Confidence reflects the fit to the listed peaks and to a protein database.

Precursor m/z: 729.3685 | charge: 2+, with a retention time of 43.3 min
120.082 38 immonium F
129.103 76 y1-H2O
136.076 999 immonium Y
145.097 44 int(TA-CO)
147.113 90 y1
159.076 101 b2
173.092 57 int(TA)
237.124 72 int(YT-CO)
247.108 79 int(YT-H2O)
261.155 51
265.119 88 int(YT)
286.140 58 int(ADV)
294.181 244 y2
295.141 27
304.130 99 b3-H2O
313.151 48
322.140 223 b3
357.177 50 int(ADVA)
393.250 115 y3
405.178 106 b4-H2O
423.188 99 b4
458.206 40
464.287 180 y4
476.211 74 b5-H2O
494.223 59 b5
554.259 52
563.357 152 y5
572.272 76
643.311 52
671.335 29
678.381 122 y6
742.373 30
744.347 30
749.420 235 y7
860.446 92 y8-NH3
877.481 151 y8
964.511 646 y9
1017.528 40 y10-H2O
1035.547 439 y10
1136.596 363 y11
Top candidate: TGYTASQADVAVFK
How sure: very strong
Other candidates: none close
Modifications: none
Elemental formula: C65H100N16O22
Calculated mass: 1456.7198 Da
Precursor mass error: +1.8 ppm
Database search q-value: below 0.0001
Organism: Sordaria macrospora
Residues the ladder does not order: T1-G2

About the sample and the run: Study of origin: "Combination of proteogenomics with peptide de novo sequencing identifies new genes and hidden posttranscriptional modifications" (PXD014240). The analysed material came from Sordaria macrospora. Proteolytic enzyme: trypsin.